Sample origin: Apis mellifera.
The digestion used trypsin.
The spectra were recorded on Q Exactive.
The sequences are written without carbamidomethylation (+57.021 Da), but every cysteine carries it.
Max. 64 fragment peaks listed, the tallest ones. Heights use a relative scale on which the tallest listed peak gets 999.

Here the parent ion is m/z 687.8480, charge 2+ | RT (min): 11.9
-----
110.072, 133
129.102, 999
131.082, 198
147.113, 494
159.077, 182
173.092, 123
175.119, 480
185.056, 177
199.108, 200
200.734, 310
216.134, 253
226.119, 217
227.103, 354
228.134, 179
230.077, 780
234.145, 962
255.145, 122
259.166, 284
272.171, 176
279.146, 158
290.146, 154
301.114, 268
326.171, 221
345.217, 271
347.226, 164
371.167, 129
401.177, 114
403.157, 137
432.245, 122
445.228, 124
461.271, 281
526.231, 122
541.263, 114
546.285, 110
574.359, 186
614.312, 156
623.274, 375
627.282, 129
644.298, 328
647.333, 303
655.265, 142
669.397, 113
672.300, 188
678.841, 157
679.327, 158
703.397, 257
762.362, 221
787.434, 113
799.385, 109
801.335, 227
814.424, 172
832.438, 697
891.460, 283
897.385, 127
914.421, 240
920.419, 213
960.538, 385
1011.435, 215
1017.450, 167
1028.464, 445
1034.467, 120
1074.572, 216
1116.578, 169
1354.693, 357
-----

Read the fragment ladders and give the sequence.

A precursor at m/z 687.8480 with charge 2+ means a neutral mass of 1373.681 Da.

y series, C-terminal residue first, counted from water plus a proton (19.018):
y1 147.113: +128.095 = K
y2 234.145: +87.032 = S
y3 347.226: +113.081 = L/I
y4 461.271: +114.045 = N
y5 574.359: +113.088 = L/I
y6 703.397: +129.038 = E
y7 832.438: +129.041 = E
y8 960.538: +128.100 = K
y9 1074.572: +114.034 = N
How far from the last y ion to MH+? 300.12 = a mass that would fit H + Y, or N + W

b series, read from the N-terminus, beginning at a proton (1.007):
b2 230.077: +229.070 = a mass that would fit D + N
b3 301.114: +71.037 = A
b(n) 672.300: +371.186 = a gap (residues unknown)
b(n) 801.335: +129.035 = E
b(n) 914.421: +113.086 = L/I
b(n) 1028.464: +114.043 = N
Mass difference, last b ion to MH+ minus H2O: 328.21 = a gap (residues unknown)

So far the sequence reads (229.070 Da)ANKEELNLSK, with masses in place of the unread parts. Each L may be isoleucine.

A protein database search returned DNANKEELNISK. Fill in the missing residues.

Gap 229.070 -> DN (229.070)
The peptide's calculated mass is 1373.679 Da.

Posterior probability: 99%
Assigned peaks: 129.102 y1-H2O | 147.113 y1 | 216.134 y2-H2O | 228.134 internal LN | 230.077 b2 | 234.145 y2 | 301.114 b3 | 347.226 y3 | 401.177 b7++ | 461.271 y4 | 526.231 b5-NH3 | 574.359 y5 | 644.298 a6 | 655.265 b6-NH3 | 672.300 b6 | 678.841 prec-H2O++ | 679.327 prec-NH3++ | 703.397 y6 | 801.335 b7 | 814.424 y7-H2O | 832.438 y7 | 897.385 b8-NH3 | 914.421 b8 | 960.538 y8 | 1011.435 b9-NH3 | 1028.464 b9 | 1074.572 y9